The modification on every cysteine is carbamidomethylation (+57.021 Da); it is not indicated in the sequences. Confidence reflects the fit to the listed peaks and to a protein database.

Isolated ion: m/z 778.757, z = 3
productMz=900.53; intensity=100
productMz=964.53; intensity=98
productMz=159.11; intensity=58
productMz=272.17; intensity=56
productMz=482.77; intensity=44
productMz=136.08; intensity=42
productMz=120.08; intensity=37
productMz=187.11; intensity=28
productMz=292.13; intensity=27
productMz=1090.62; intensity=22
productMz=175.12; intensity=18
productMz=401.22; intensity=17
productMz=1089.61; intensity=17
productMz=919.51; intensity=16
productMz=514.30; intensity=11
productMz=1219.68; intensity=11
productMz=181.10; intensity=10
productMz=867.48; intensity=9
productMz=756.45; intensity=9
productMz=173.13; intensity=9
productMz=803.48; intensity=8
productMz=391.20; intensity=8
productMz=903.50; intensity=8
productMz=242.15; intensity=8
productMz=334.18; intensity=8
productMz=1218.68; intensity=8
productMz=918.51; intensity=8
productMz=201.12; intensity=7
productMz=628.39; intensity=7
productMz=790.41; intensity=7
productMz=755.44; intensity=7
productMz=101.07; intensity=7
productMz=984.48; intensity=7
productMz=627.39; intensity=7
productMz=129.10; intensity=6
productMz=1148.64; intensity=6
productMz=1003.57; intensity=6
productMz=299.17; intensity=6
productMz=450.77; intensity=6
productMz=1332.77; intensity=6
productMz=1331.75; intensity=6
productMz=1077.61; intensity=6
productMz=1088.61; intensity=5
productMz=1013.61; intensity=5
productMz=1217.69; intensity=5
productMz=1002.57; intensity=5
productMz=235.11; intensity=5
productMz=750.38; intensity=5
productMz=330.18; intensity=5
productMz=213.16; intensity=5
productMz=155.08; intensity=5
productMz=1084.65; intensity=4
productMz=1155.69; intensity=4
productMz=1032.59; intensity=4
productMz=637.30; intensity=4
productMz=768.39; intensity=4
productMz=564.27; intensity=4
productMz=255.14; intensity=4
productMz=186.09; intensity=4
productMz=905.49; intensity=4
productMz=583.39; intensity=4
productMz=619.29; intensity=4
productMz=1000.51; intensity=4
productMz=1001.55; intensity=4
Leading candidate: SVFSSFIFSLAAIPGYM[Oxidation]VLLR (0.99)
Modified residues: oxidation on M17; Calculated mass: 2333.2494 Da; Matched intensity: 63%; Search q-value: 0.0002; From protein: Solute carrier organic anion transporter family member 1A1 (Slco1a1, Q9QXZ6); Protein positions: 517-537; Organism: Mus musculus; Neutral mass: 2333.249 Da; Order not fixed by the main ion series: S1-V2, S4-I7, F8-S9, G15-L20
Annotated peaks: immonium F = 120.08, immonium Y = 136.08, PG internal = 155.08, a2 = 159.11, SL-28 internal = 173.13, y1 = 175.12, b2 = 187.11, SL internal = 201.12, VL internal = 213.16, FS internal = 235.11, b3 = 334.18, y8-64(2+) = 450.77, y8(2+) = 482.77, y5-64 = 583.39, b6-18 = 637.30, b7-18 = 750.38, b7 = 768.39, y7-64 = 803.48, y7 = 867.48, y8-64 = 900.53, y16-17(2+) = 905.49, y8 = 964.53, b9-18 = 984.48, y9-64 = 1013.61, y9 = 1077.61, y10-64 = 1084.65, y10 = 1148.64, y11-64 = 1155.69, y11 = 1219.68, y12 = 1332.77
Probably co-isolated: YQVLLDGLVLQGLYQLLEPR, charge 3, m/z 777.44; its peaks: y2 = 272.17, b2 = 292.13, b3 = 391.20, y4 = 514.30, y6 = 755.44, y7 = 918.51, y9 = 1088.61

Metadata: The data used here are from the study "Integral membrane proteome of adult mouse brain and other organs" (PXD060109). Organism: Mus musculus. Recorded for this sample: genotype: wild type; material: kidney; extract: integral membrane fraction (carbonate-extracted); time: adult. The peptides result from digestion with trypsin.